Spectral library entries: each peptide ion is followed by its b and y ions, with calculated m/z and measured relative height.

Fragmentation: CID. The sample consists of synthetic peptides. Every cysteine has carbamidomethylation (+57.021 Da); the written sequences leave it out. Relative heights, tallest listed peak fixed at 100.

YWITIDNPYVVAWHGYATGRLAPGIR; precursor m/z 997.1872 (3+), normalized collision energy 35
{350.150, 13} b2
{391.753, 1} y7++
{442.277, 2} y4
{463.234, 4} b3
{564.282, 4} b4
{587.838, 1} y11++
{616.349, 4} y12++
{626.398, 1} y6
{677.366, 3} b5
{684.878, 7} y13++
{777.918, 6} y14++
{782.500, 1} y7
{792.393, 4} b6
{813.437, 14} y15++
{839.521, 2} y8
{862.971, 17} y16++
{879.936, 2} b14++
{906.436, 9} b7
{908.446, 6} b15++
{912.505, 9} y17++
{940.569, 4} y9
{1011.606, 2} y10
{1042.563, 63} y19++
{1076.020, 2} b18++
{1099.584, 46} y20++
{1104.531, 2} b19++
{1157.098, 100} y21++
{1166.552, 7} b9
{1174.669, 1} y11
{1213.640, 39} y22++
{1231.691, 2} y12
{1264.164, 100} y23++
{1265.620, 70} b10
{1274.642, 2} b22++
{1320.706, 72} y24++
{1323.169, 6} b23++
{1364.688, 2} b11
{1368.750, 1} y13
{1413.746, 1} y25++

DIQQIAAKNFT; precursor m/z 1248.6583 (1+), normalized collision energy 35
{357.177, 2} b3
{485.235, 15} b4
{509.272, 19} y4
{580.309, 26} y5
{598.320, 30} b5
{651.346, 33} y6
{669.357, 33} b6
{740.394, 69} b7
{764.430, 10} y7
{868.489, 7} b8
{892.489, 3} y8
{982.532, 66} b9
{1020.547, 5} y9
{1129.600, 100} b10
{1133.631, 24} y10

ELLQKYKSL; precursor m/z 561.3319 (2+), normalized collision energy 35
{219.134, 43} y2
{243.134, 33} b2
{347.229, 19} y3
{356.218, 10} b3
{383.727, 5} y6++
{440.269, 48} y7++
{452.269, 14} b7++
{484.277, 10} b4
{495.785, 100} b8++
{496.811, 52} y8++
{510.292, 29} y4
{612.372, 10} b5
{638.387, 48} y5
{766.446, 38} y6
{775.435, 24} b6
{879.530, 38} y7
{903.530, 52} b7

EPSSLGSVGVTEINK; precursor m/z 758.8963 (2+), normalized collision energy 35
{227.103, 2} b2
{261.156, 10} y2
{314.135, 3} b3
{374.240, 11} y3
{380.714, 1} y7++
{401.167, 4} b4
{430.248, 2} y8++
{473.764, 2} y9++
{502.275, 4} y10++
{503.282, 15} y4
{514.251, 9} b5
{558.817, 4} y11++
{571.272, 8} b6
{602.333, 8} y12++
{604.330, 52} y5
{645.849, 16} y13++
{658.304, 5} b7
{694.375, 8} y14++
{703.398, 16} y6
{814.394, 4} b9
{859.488, 28} y8
{913.463, 5} b10
{946.520, 23} y9
{1003.542, 100} y10
{1014.510, 2} b11
{1116.626, 15} y11
{1143.553, 3} b12
{1203.658, 6} y12
{1256.637, 6} b13
{1290.690, 4} y13
{1370.680, 5} b14
{1387.743, 1} y14